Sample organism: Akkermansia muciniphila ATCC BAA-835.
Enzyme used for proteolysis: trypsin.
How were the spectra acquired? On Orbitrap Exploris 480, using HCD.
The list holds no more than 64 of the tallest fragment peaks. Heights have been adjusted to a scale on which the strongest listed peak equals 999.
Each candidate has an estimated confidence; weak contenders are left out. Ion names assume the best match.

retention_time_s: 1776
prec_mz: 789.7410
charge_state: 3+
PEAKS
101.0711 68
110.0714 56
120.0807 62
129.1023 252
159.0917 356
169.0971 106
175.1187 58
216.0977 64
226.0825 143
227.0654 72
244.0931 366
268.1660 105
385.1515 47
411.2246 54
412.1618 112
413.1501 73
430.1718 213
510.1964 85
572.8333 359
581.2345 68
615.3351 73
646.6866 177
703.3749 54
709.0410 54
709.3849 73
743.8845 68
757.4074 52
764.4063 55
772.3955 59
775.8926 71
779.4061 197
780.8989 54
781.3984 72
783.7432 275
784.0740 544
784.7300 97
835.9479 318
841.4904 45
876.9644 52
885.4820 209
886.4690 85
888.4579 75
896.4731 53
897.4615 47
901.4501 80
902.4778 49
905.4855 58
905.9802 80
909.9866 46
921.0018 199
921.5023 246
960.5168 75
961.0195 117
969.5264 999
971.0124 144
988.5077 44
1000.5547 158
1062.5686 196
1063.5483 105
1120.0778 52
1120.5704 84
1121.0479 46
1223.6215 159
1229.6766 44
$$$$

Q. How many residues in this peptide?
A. The peptide is 20 residues long.

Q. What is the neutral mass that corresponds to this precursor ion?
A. Mass (neutral) 2366.201 Da, computed as (m/z − 1.00728) × 3.

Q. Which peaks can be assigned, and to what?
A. a1 101.07, y1-H2O 129.10, immonium W 159.09, PA internal 169.10, a2 216.10, b2-H2O 226.08, b2-NH3 227.07, b2 244.09, PAV internal 268.17, y3 411.22, b3-H2O 412.16, b3-NH3 413.15, b3 430.17, b4-NH3 510.20, b5-NH3 581.23, y9++ 615.34, y17+++ 646.69, y12++ 743.88, y13++ 779.41, parent-H2O+++ 783.74, parent-NH3+++ 784.07, y14++ 835.95, y15-NH3++ 876.96, y15++ 885.48, y16++ 921.00, y16++ iso1 921.50, y17-H2O++ 960.52, y17-NH3++ 961.02, y17++ 969.53, y18++ 1062.57, y19++ 1120.08, y19++ iso1 1120.57

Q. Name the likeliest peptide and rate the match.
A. QDWPAVIAAADKYRENKTYK
Certainty: 99%